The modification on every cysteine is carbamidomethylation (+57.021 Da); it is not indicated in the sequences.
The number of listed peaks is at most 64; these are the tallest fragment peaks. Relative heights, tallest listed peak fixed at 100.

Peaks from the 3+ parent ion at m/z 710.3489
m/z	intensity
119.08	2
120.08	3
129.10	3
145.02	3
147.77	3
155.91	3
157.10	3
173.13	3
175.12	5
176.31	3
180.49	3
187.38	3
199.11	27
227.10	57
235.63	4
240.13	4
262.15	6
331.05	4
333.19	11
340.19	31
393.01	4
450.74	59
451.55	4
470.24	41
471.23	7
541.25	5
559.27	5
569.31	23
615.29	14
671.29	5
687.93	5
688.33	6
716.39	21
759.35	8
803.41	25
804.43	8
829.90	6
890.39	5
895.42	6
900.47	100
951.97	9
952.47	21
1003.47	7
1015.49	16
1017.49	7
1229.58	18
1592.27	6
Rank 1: PELMAEKDSLDPSFVHASR [99%]
Chemical formula: C92H145N25O31S | Calculated monoisotopic mass: 2128.0259 Da | Share of listed intensity explained: 79% | Bonds covered: 12 of 18 | Order taken from the database: P1-E2, A5-L10
Ion assignments:
ion	m/z
y8	900.47
y8(2+)	450.74
b2	227.10
y4	470.24
b3	340.19
a2	199.11
y7	803.41
y5	569.31
y6	716.39
b11	1229.58
y9	1015.49
b11(2+)	615.29
y3	333.19
y17(2+)	951.97
b4	471.23
y2	262.15
y16(2+)	895.42
y15(2+)	829.90
y1	175.12
y4(2+)	235.63
imm. F	120.08

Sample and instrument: The sample was obtained from Homo sapiens. MS/MS fragmentation: HCD.